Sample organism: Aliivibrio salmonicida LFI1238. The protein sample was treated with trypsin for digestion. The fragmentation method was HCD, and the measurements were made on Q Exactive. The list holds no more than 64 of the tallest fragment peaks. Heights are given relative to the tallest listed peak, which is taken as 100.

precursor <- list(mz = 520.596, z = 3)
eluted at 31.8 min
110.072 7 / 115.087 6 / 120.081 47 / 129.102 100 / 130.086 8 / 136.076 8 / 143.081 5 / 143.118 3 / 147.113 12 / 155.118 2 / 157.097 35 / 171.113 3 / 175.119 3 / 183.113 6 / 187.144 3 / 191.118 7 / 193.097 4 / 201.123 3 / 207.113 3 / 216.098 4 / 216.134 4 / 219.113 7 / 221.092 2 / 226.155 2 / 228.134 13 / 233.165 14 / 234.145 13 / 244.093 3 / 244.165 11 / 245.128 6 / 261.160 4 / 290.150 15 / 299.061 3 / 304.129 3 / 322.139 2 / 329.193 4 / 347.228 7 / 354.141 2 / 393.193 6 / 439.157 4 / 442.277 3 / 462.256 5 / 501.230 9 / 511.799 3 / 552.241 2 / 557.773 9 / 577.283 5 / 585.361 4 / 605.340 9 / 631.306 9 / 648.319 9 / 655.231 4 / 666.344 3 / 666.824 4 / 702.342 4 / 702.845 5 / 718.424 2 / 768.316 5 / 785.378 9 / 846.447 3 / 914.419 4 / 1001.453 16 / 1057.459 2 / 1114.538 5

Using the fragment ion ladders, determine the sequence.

Precursor record: m/z 520.596 | charge 3+ | neutral mass 1558.766 Da.

y ions read from the C-terminal end; the starting point is water plus a proton (19.018):
y1 147.113: +128.095 = K
y2 234.145: +87.032 = S
y3 347.228: +113.083 = L/I
y4 462.256: +115.028 = D
y5 577.283: +115.027 = D
y6 648.319: +71.036 = A
y7 785.378: +137.059 = H
y8 914.419: +129.041 = E
y9 1001.453: +87.034 = S
y10 1114.538: +113.085 = L/I
Delta mass, final y ion to intact peptide (MH+): 445.24 = a gap (residues unknown)

b ions in order from the N-terminus, measured from a proton (1.007):
b? 157.097: +156.090 = possibly R, or G + V (order not shown)
b? 228.134: +71.037 = A

Across the two ladders, b 228.134 to the complement of y 1114.538: 218.11 = possibly A + F (order not shown)

These singly charged ions give only part of the sequence: <gap 156.090>A<gap 218.11>LSEHADDLSK. Read L as L or I.

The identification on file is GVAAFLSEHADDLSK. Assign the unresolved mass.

The gap of 156.090 is GV, calculated 156.090.
The gap of 218.11 is AF, calculated 218.106.
Total: 1558.763 Da calculated, 1558.766 Da from the precursor.

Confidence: secure
Ion assignments:
- 147.11: y1
- 234.15: y2
- 347.23: y3
- 462.26: y4
- 577.28: y5
- 648.32: y6
- 785.38: y7
- 393.19: y7²⁺
- 914.42: y8
- 1001.45: y9
- 501.23: y9²⁺
- 1114.54: y10
- 557.77: y10²⁺
- 631.31: y11²⁺
- 666.82: y12²⁺
- 702.34: y13²⁺
- 157.10: b2
- 228.13: b3
- 130.09: y1-NH3
- 216.13: y2-H2O
- 129.10: a2
- 115.09: AA-CO internal
- 143.08: AA internal
- 143.12: VA-CO internal
- 171.11: VA internal
- 183.11: LS-H2O internal
- 191.12: AF-CO internal
- 201.12: LS internal
- 219.11: AF internal
- 233.17: FL-CO internal
- 261.16: FL internal
- 290.15: AAF internal
- 354.14: SEH internal
- 439.16: HADD internal
- 110.07: imm. H
- 120.08: imm. F
- 702.85: y13²⁺ iso1